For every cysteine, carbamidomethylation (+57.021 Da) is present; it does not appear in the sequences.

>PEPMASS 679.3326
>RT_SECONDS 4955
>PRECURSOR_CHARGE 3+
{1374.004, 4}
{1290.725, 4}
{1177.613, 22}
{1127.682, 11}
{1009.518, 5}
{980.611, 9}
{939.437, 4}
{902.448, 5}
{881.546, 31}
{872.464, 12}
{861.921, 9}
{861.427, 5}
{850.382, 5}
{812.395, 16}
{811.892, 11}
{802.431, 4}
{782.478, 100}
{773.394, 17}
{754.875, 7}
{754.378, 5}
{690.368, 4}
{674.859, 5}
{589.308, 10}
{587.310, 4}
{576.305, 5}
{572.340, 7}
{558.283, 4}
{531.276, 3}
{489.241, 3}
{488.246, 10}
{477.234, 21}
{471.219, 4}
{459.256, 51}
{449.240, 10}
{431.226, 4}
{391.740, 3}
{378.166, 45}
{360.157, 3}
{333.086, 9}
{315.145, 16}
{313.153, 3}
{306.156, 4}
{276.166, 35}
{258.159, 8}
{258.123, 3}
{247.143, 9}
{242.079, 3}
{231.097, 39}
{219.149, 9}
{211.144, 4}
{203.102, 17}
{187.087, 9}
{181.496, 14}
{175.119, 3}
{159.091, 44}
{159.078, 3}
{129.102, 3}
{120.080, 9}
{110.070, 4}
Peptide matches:
#1 GAWVDCGLPAHVWVPDTR (prob. 99%)
PTMs: only the fixed ones; Formula: C92H134N26O25S; Calculated monoisotopic mass: 2034.9734 Da; Precursor mass error: +1.3 ppm; Explained intensity: 36%; Cleavages seen: 11 of 17; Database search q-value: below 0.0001; Neutral mass: 2034.976 Da; Residues whose order the peaks leave open: G1-W3, C6-L8, P9-A10, P15-D16
Annotated peaks: y1 +R (175.12) | y2 +T (276.17) | y4 +PD (488.25) | y5 +V (587.31) | y6 +W (773.39) | y7 +V (872.46) | y8 +H (1009.52) | y10 +PA (1177.61) | y10++ (589.31) | y13++ +CGL (754.38) | y14++ +D (811.89) | y15++ +V (861.43) | b3 +GAW (315.15) | y2-H2O (258.16) | y4-NH3 (471.22) | int PAH (306.16) | int DCG (333.09) | int PAHVWV (690.37) | immonium H (110.07) | immonium W (159.09) | y13++ iso1 (754.88) | y14++ iso1 (812.40) | y15++ iso1 (861.92)
Probably mixed in: TEFVVPILPSQK (2+, m/z 679.39): b2 (231.10) | b3 (378.17) | y4 (459.26) | b4 (477.23) | y5 (572.34) | b5 (576.31) | y7 (782.48) | y8 (881.55) | y9 (980.61) | y10 (1127.68)

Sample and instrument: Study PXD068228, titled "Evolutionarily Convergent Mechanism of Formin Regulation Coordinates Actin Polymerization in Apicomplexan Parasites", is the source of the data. organism=Toxoplasma gondii ME49. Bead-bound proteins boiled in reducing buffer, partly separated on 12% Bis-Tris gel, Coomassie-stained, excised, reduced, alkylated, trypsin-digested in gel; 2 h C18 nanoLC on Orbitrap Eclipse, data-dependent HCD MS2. Sample conditions: strain: ME49; extract: in-gel tryptic digest. The peptides result from digestion with trypsin. The instrument was Orbitrap Eclipse.